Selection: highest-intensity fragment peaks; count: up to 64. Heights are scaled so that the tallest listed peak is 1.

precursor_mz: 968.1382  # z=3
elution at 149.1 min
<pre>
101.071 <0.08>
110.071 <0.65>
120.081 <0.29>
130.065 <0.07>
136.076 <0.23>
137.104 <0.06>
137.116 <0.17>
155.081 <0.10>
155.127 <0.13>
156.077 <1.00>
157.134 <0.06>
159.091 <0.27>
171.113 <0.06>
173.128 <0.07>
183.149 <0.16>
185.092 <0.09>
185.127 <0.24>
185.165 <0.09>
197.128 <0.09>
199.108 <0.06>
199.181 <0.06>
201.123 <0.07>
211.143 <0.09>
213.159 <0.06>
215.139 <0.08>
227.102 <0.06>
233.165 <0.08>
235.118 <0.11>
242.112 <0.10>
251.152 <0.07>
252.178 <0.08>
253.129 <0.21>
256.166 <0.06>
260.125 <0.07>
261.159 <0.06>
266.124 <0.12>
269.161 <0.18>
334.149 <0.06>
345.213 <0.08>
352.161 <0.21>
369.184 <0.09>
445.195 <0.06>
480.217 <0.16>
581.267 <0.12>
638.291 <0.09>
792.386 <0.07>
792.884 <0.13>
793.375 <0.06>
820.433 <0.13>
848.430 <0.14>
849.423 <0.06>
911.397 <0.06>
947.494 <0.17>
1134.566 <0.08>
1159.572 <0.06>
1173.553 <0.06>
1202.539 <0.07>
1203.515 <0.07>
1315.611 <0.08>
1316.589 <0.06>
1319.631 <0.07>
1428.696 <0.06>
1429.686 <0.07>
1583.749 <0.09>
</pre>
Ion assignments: 156.077 y1; 110.071 H immonium; 120.081 F immonium; 159.091 W immonium; 136.076 Y immonium; 352.161 b3; 269.161 y2; 947.494 b9; 480.217 b4; 183.149 PI-CO internal; 848.430 b8; 792.884 y14++ M+1; 820.433 y6; 266.124 HQ internal; 581.267 b5; 155.081 GP internal; 638.291 b6; 1583.749 y14; 211.143 PI internal; 185.165 IV-CO internal; 101.071 Q immonium; 251.152 y2-H2O; 1319.631 b12; 792.386 y14++; 1429.686 y12; 199.108 EP-CO internal; 227.102 EP internal; 213.159 IV internal; 334.149 b3-H2O
Sequences that fit:
- VDHQTGPIVWGEPGTN[+0.9840]GQHAFYQLIH [medium, 70%]
- VDHQTGPIVWGEPGTNGQ[+0.9840]HAFYQLIH [very low, 20%]
The site of the modification is ambiguous.
Protein: Glucose-6-phosphate isomerase (GPI, P06744)
Protein's organism: Homo sapiens
Precursor neutral mass: 2901.393 Da

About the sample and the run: The sample material stems from Homo sapiens. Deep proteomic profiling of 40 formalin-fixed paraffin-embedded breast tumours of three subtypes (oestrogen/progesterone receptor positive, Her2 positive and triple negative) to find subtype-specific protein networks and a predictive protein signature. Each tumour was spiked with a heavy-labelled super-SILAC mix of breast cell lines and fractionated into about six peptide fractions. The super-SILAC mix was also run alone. Fragmentation by HCD.